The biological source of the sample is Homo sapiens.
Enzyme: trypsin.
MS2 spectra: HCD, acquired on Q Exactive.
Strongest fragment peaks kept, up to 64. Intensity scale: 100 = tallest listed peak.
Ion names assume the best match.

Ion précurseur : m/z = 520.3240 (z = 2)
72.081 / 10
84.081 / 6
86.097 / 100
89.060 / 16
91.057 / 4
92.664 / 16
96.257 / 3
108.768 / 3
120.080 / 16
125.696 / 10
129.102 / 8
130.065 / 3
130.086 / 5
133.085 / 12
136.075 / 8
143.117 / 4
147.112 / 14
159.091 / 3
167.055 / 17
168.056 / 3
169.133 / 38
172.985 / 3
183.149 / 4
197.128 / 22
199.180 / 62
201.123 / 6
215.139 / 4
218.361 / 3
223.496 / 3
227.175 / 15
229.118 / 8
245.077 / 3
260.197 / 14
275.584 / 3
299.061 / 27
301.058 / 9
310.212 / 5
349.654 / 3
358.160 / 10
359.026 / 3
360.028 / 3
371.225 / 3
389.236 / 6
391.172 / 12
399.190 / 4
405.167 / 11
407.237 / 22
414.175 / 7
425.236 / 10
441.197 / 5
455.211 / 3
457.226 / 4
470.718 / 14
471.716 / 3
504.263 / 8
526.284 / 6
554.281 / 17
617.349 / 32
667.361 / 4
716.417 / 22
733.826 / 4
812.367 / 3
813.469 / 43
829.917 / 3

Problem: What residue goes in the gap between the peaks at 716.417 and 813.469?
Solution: The gap is 97.052, which matches proline (P), residue mass 97.053.

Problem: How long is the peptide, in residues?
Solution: 9 residues in total.

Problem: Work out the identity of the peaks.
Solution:
mz,ion
72.08,imm V
84.08,imm K-NH3
86.10,imm L/I
129.10,y1-H2O+
130.09,y1-NH3+
147.11,y1+
169.13,int PV-CO
197.13,int PV
199.18,a2+
201.12,int LD-CO
227.18,b2+
229.12,int LD
245.08,int DE
260.20,y2+
310.21,int IPV
358.16,int LDE
371.23,y3-H2O+
389.24,y3+
407.24,y7++
425.24,int PVLD
457.23,int VLDE
504.26,y4+
554.28,int PVLDE
617.35,y5+
667.36,int PVLDEI
716.42,y6+
813.47,y7+

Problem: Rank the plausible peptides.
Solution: IIPVLDEIK (99%)

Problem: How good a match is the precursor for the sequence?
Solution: The m/z should be 520.3235 in theory, so the error is +0.9 ppm.

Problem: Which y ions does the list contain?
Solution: y1, y2, y3, y4, y5, y6 and y7.

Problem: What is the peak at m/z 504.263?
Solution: m/z 504.263 is identified as y4+, representing the last 4 residues (DEIK), charge 1+.